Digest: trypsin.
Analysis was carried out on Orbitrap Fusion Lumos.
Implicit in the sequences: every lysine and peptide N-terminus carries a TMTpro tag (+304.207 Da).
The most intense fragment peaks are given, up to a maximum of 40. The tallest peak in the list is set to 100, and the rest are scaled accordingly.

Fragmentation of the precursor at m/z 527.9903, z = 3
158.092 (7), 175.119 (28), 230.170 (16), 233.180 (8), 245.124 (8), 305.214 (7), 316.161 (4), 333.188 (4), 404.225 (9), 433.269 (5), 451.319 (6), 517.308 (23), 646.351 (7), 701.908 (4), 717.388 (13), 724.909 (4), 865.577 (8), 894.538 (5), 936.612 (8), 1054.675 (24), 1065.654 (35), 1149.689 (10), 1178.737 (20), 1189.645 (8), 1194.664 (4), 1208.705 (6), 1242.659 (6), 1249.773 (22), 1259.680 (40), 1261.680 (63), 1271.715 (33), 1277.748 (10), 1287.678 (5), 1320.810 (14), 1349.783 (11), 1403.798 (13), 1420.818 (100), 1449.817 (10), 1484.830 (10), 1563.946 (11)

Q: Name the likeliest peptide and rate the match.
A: QKAEIAASR (99%)

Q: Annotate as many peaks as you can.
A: {"158.092": "y1-17", "175.119": "y1", "245.124": "y2-17", "305.214": "intact tag", "316.161": "y3-17", "333.188": "y3", "404.225": "y4", "433.269": "b1", "517.308": "y5", "646.351": "y6", "717.388": "y7", "865.577": "b2", "936.612": "b3", "1065.654": "b4", "1149.689": "y8", "1178.737": "b5", "1249.773": "b6", "1320.810": "b7"}